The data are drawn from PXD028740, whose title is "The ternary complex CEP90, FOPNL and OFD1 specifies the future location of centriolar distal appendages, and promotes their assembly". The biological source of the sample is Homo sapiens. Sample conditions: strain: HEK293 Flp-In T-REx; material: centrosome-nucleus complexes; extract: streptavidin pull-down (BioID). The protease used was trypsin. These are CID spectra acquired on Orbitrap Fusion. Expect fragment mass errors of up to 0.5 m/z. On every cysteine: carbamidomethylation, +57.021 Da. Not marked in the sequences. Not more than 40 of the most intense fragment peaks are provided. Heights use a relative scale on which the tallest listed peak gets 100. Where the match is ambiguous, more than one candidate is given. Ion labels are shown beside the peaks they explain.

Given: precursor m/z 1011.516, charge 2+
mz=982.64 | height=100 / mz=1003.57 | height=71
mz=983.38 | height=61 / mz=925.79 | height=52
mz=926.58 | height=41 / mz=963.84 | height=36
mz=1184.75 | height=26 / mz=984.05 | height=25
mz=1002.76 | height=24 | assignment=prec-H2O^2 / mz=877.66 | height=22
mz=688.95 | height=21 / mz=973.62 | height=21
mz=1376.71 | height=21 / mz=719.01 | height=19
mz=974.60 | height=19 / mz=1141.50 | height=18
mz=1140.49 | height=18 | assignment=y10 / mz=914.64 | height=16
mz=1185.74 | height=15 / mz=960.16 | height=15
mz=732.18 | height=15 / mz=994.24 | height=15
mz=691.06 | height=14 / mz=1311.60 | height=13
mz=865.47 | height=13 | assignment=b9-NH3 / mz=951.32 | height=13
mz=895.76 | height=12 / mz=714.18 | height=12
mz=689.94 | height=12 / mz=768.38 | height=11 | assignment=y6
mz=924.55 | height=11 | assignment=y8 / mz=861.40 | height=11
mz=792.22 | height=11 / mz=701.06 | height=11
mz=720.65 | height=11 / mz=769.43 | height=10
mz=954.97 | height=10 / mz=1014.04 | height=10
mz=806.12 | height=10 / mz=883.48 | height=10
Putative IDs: {"VALENANAVSEGVVHEDLR": 0.60, "something unlisted": 0.40}
Precursor neutral mass: 2021.017 Da